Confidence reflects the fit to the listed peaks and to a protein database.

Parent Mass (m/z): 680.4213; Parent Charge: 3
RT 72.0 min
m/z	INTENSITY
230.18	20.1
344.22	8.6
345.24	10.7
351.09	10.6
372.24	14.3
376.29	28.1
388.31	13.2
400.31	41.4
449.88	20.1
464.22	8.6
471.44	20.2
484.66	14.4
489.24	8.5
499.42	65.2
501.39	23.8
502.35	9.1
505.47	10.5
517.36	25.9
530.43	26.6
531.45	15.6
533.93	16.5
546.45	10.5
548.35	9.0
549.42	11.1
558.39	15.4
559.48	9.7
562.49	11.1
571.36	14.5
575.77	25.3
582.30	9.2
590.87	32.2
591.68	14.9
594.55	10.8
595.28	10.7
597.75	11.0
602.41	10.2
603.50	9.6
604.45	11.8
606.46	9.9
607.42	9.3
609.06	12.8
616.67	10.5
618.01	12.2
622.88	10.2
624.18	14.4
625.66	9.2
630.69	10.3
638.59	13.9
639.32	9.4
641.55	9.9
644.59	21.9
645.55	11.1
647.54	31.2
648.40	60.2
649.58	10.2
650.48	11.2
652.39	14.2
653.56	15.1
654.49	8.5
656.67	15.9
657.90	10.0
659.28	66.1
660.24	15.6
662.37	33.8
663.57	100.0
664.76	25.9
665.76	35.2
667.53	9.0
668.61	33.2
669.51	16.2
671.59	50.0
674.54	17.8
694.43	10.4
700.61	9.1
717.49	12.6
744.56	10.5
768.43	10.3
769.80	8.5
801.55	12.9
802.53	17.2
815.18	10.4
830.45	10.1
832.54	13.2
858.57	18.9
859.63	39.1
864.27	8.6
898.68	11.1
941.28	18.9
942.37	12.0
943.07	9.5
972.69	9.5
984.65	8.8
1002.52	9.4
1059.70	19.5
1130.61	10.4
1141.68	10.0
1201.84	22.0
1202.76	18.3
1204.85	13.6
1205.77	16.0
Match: [TMT6plex]-K[TMT6plex]LPTPAGGPVGTEK[TMT6plex], probability 0.99
Formula: C84[13C]12H162N19[15N]3O25 | Calculated mass: 2038.2395 Da | Precursor error: +1.3 ppm | Matched intensity: 19% | Backbone bonds with an ion: 7 of 13 | Protein: Methylcytosine dioxygenase TET3 (TET3, O43151) | Position in protein: 581-594 | Taxon: Homo sapiens | Precursor neutral mass: 2038.242 Da | Order not fixed by the main ion series: K1-L2, P3-T4, P5-G8, P9-V10
Peak assignments: 376.29 (y1), 505.47 (y2), 606.46 (y3), 663.57 (y4), 859.63 (y6), 1141.68 (y10), 571.36 (y10(2+)), 700.61 (b2), 351.09 (b2(2+)), 898.68 (b4), 590.87 (b8(2+)), 717.49 (b11(2+)), 832.54 (b13(2+)), 562.49 (b7(2+) or y10-18(2+)), 664.76 (y4 iso1)

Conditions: organism=Homo sapiens. Recorded for this sample: run type: fraction series; strain: Jurkat; material: cells; health: T-cell acute lymphoblastic leukemia cell line; time: 4 hours; tmt channels: vehicle (DMSO) x3, ALV1 1 µM, ALV2 1 µM; fraction: 12. For digestion, trypsin was used. Tandem mass spectra were obtained on Orbitrap Fusion Lumos by means of CID fragmentation. Fragment m/z values are accurate only to about 0.5.